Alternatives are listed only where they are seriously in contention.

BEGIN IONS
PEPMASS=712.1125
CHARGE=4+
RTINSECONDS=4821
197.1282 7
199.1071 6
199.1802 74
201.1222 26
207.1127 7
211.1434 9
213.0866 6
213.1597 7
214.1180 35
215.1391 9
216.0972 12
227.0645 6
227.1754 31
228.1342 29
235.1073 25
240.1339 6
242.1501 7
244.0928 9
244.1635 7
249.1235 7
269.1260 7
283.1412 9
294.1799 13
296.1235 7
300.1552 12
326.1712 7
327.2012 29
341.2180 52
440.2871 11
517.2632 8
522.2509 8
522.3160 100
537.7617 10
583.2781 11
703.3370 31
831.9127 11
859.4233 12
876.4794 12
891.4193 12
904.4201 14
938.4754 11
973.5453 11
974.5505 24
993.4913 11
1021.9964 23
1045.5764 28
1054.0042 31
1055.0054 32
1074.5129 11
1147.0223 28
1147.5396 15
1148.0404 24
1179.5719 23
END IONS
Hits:
1. IINVIGEPIDERGPIDM(+15.99)AQMDPIHR - 0.45
2. IINVIGEPIDERGPIDMAQM(+15.99)DPIHR - 0.40
These differ only in where the modification sits.
Source protein: ATP synthase subunit beta (PANT1444_LOCUS20575, A0A7S0I4T9); Protein positions: 112-136; Neutral mass: 2844.421 Da
Fragment ions (first sequence): y4 at 522.3160, a2 at 199.1802, b3 at 341.2180, y18++ at 1054.0042, b2 at 227.1754, int(INV) at 327.2012, int(IGE) at 300.1552, y15-CH4SO++ at 859.4233, y15++ at 891.4193, b4 at 440.2871, int(PID) at 326.1712

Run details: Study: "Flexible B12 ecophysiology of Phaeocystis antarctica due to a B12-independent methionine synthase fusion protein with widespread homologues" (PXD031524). The sample derives from Phaeocystis antarctica. enzyme=trypsin. Instrument of acquisition: Q Exactive.